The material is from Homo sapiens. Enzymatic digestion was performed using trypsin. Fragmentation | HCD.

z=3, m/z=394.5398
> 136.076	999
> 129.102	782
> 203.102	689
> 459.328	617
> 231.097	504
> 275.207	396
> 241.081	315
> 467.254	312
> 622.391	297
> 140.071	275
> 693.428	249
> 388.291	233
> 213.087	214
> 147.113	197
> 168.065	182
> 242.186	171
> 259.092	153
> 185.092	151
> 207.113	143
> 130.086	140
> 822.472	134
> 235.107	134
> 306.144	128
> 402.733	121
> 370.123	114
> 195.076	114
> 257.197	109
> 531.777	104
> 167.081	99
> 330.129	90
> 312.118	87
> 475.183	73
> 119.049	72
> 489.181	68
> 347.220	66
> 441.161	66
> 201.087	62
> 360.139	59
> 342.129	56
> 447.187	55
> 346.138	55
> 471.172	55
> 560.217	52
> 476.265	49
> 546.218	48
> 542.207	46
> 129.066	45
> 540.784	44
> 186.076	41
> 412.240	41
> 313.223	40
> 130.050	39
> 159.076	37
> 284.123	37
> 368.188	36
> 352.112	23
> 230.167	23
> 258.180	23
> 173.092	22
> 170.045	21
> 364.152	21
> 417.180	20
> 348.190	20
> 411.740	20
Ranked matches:
#1 TEEEAYALKK (99%)
Chemical formula: C52H84N12O19
Mass error: +0.0 ppm
Matched intensity: 84%
Precursor neutral mass: 1180.598 Da
Fragment annotation:
y1-H2O 129.102
y1-NH3 130.086
imm. Y 136.076
y1 147.113
int. EA-CO 173.092
int. EA 201.087
a2 203.102
int. AY-CO 207.113
b2-H2O 213.087
y4++ 230.167
b2 231.097
int. AY 235.107
int. EE-H2O 241.081
int. LK 242.186
y2-H2O 257.197
y2-NH3 258.180
int. EE 259.092
y2 275.207
int. AYA 306.144
int. EEA-H2O 312.118
int. ALK 313.223
int. EEA 330.129
b3-H2O 342.129
int. EAY-H2O 346.138
y6++ 347.220
int. YAL 348.190
b3 360.139
int. EAY 364.152
y3 388.291
y7-H2O++ 402.733
y7++ 411.740
y4 459.328
y8-H2O++ 467.254
b4-H2O 471.172
y8++ 476.265
b4 489.181
y9-H2O++ 531.777
y9++ 540.784
b5-H2O 542.207
b5 560.217
y5 622.391
y6 693.428
y7 822.472